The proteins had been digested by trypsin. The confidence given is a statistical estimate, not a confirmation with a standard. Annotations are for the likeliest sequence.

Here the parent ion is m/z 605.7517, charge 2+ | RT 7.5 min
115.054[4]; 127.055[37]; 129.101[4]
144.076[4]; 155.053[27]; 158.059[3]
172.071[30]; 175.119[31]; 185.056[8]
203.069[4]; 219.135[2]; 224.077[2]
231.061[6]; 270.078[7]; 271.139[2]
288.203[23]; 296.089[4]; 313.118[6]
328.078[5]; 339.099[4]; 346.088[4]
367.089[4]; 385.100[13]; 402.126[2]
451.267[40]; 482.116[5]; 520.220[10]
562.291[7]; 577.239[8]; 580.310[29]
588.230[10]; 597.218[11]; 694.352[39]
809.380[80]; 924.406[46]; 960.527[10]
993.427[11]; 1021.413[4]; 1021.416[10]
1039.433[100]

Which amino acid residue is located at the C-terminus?
R (arginine).

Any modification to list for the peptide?
Yes. On the peptide: deamidation on N3.

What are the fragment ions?
144.076 is a_2, 172.071 is b_2, 175.119 is y_1, 231.061 is internal N(+0.98)D, 288.203 is y_2, 346.088 is internal N(+0.98)DD, 385.100 is b_4-NH3, 402.126 is b_4, 451.267 is y_3, 520.220 is y_8^2+, 577.239 is y_9^2+, 580.310 is y_4, 694.352 is y_5, 809.380 is y_6, 924.406 is y_7, 1021.416 is y_8-H2O, 1039.433 is y_8

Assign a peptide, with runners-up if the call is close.
GNN(+0.98)DDNEYLR, secure

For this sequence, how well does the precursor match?
The expected m/z is 605.7522, making the error -0.8 ppm.

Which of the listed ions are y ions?
y1, y2, y3, y4, y5, y6, y7, y8 and y9.

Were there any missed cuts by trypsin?
None were missed.

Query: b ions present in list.
b2 and b4.